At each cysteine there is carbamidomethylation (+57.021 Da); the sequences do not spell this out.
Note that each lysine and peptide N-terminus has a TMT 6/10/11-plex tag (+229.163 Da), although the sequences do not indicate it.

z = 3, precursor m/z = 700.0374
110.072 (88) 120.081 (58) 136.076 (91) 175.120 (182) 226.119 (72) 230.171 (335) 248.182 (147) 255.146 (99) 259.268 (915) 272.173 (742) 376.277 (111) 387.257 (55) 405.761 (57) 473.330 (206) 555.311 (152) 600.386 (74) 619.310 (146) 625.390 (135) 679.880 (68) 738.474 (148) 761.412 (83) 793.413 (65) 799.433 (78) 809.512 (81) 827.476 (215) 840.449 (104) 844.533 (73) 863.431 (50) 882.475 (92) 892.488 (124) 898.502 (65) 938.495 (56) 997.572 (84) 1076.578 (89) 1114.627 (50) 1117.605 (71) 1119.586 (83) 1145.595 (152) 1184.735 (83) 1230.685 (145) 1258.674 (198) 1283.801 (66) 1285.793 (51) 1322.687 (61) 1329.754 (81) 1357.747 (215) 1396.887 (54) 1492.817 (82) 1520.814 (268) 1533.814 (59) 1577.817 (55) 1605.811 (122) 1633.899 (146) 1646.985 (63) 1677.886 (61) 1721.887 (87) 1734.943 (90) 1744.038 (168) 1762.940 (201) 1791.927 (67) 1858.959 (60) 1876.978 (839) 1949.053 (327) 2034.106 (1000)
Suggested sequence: unknown
Observed mass: 2097.090 Da

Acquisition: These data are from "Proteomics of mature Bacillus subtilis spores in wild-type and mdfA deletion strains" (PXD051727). Material from Bacillus subtilis PY79 was analysed. Conditions of this sample: strain: PY79; material: mature spores; extract: high pH reversed-phase peptide fraction; fraction: 6. The peptides come from proteins digested with trypsin. Instrument for these spectra: Orbitrap Fusion.